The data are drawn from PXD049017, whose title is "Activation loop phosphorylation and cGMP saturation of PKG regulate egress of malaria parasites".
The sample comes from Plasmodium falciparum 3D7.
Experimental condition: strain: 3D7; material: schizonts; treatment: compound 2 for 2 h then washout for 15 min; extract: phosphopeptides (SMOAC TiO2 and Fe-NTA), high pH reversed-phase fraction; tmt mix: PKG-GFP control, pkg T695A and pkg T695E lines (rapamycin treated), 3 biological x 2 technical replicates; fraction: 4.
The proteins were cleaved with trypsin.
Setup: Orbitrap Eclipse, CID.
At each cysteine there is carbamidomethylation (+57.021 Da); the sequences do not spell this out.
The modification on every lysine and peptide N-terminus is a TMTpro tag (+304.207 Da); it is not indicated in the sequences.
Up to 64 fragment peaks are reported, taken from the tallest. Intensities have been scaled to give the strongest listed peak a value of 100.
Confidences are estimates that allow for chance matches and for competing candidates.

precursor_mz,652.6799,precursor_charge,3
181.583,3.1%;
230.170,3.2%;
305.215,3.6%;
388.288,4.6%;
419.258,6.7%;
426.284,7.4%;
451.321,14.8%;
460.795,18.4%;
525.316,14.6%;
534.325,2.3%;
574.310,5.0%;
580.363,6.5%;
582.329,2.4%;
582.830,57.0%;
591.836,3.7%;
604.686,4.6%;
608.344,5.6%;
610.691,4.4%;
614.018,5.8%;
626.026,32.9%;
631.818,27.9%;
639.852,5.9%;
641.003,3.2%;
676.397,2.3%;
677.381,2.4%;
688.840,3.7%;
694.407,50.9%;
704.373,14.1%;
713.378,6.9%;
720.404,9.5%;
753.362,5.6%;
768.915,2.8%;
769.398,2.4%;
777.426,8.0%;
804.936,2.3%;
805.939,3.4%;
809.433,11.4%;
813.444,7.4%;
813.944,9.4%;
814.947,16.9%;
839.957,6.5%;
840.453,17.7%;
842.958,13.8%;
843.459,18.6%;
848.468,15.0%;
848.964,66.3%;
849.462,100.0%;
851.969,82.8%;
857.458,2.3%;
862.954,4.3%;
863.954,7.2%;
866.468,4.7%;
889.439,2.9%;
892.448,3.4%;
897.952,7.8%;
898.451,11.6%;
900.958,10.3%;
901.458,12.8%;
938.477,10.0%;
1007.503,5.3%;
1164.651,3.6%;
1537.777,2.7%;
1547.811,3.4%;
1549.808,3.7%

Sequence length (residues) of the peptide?
Its length is 8 residues.

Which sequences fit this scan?
NKS(ph)EDNEK
ID confidence: 0.99

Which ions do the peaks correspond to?
m/z 451.321: y1
m/z 580.363: y2
m/z 694.407: y3
m/z 809.433: y4
m/z 938.477: y5
m/z 1537.777: y7
m/z 769.398: y7++
m/z 419.258: b1
m/z 426.284: b2++
m/z 574.310: b4++
m/z 631.818: b5++
m/z 688.840: b6++
m/z 753.362: b7++
m/z 676.397: y3-H2O
m/z 677.381: y3-NH3
m/z 1007.503: y6-H3PO4
m/z 720.404: y7-H3PO4++
m/z 460.795: b3-H3PO4++
m/z 525.316: b4-H3PO4++
m/z 1164.651: b5-H3PO4
m/z 582.830: b5-H3PO4++
m/z 639.852: b6-H3PO4++
m/z 704.373: b7-H3PO4++
m/z 305.215: tag ion